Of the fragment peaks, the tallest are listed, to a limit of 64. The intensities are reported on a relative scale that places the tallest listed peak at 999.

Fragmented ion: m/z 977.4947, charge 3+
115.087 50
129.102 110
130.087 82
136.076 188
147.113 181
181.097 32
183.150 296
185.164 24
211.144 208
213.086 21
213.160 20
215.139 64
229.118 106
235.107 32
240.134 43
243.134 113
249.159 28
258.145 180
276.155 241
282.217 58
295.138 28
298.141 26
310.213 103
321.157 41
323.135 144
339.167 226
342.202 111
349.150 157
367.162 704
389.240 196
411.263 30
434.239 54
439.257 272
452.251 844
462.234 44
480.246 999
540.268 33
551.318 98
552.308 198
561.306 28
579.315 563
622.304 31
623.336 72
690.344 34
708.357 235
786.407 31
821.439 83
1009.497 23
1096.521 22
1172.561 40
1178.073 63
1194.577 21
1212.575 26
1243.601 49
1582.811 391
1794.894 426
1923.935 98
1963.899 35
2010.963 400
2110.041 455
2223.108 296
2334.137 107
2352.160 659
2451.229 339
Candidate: [Gln->pyro-Glu]-QGTPLVEIVSEPDIRTPEEAYAYLEK
ID confidence: 0.98
Calculated monoisotopic mass: 2929.4597 Da | Mass error: +0.9 ppm | Bond coverage: 16 of 25 | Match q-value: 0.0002 | Protein match: Aspartyl/glutamyl-tRNA(Asn/Gln) amidotransferase subunit B (gatB, O30509) | Protein positions: 145-170 | Stretches of unproven order: Q1-P4, P12-D13, I14-T16, P17-A20
Ion assignments: 129.102 -> y1-H2O, 130.087 -> y1-NH3, 136.076 -> imm. Y, 147.113 -> y1, 183.150 -> int PL-CO, 185.164 -> int LV-CO, 211.144 -> int PL, 213.086 -> int PD, 213.160 -> int LV, 215.139 -> int EI-CO, 229.118 -> int VE, 235.107 -> int AY, 243.134 -> int EI, 258.145 -> y2-H2O, 276.155 -> y2, 310.213 -> int PLV, 339.167 -> a4, 342.202 -> int LVE, 349.150 -> b4-H2O, 367.162 -> b4, 389.240 -> y3, 411.263 -> int TPLV, 439.257 -> int PLVE, 452.251 -> a5, 462.234 -> b5-H2O, 480.246 -> b5, 551.318 -> a6, 552.308 -> y4, 561.306 -> b6-H2O, 579.315 -> b6, 623.336 -> y5, 690.344 -> b7-H2O, 708.357 -> b7, 786.407 -> y6, 821.439 -> b8, 1194.577 -> y10-H2O, 1212.575 -> y10, 1582.811 -> y13, 1794.894 -> y15, 1923.935 -> y16, 2010.963 -> y17, 2110.041 -> y18, 2223.108 -> y19, 2334.137 -> y20-H2O, 2352.160 -> y20, 2451.229 -> y21

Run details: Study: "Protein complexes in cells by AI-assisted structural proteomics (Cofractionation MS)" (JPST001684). The sample comes from Bacillus subtilis subsp. subtilis str. 168. The sample: strain: 168. The digestion used trypsin. Run on Q Exactive.